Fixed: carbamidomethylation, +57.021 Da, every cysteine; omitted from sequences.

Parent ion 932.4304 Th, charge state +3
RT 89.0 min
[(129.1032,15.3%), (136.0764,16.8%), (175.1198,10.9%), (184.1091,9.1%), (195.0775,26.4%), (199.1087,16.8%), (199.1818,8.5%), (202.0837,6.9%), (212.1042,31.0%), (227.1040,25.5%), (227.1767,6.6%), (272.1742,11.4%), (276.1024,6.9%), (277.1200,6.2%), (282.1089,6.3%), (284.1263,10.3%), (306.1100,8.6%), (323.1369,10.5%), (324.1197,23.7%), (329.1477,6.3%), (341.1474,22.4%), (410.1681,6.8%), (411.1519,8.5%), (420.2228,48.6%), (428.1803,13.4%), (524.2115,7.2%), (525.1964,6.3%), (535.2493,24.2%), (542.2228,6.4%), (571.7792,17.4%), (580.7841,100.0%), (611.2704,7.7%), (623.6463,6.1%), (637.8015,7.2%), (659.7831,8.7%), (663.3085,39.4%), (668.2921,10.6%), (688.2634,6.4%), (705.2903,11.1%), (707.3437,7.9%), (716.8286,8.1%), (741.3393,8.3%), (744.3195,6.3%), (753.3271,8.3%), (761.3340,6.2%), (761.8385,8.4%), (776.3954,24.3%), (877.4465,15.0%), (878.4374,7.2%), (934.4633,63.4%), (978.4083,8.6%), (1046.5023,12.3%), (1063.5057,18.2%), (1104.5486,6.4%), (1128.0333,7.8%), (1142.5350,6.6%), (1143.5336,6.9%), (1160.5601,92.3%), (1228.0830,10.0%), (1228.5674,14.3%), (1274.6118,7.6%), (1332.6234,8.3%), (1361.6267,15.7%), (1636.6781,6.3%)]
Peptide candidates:
* NPESNYCLKNDVSNPQ[+0.9840]GTLQDGTSR: 99%
Chemical formula: C113H179N35O46S; Share of listed intensity explained: 80%; Bonds covered: 18 of 24; Protein match: Alcohol dehydrogenase 1A (ADH1A, P07327); Organism: Homo sapiens; Observed mass: 2794.269 Da; Residues the ladder does not order: N1-P2, C7-L8, K9-D11, G22-S24
Fragment annotation: 136.0764 imm. Y; 175.1198 y1+; 184.1091 a2+; 195.0775 b2-NH3+; 199.1087 internal-PE-CO; 202.0837 internal-SN; 212.1042 b2+; 227.1040 internal-PE; 284.1263 internal-PQ[+0.9840]G; 323.1369 b3-H2O+; 324.1197 b3-NH3+; 329.1477 internal-NDV; 341.1474 b3+; 410.1681 b4-H2O+; 411.1519 b4-NH3+; 420.2228 y4+; 428.1803 b4+; 524.2115 b5-H2O+; 525.1964 b5-NH3+; 535.2493 y5+; 542.2228 b5+; 571.7792 y11-H2O++; 580.7841 y11++; 637.8015 y12++; 659.7831 b11-NH3++; 663.3085 y6+; 668.2921 b11++; 688.2634 b6-NH3+; 705.2903 b6+; 761.3340 b13++; 761.8385 b13++ M+1; 776.3954 y7+; 877.4465 y8+; 934.4633 y9+; 978.4083 b8+; 1063.5057 y10+; 1143.5336 y11-NH3+; 1160.5601 y11+; 1274.6118 y12+; 1361.6267 y13+

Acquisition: Taxon: Homo sapiens. Recorded for this sample: method: Q Exactive, LC-MS/MS. The proteins underwent trypsin digestion. Tandem mass spectra were obtained by HCD.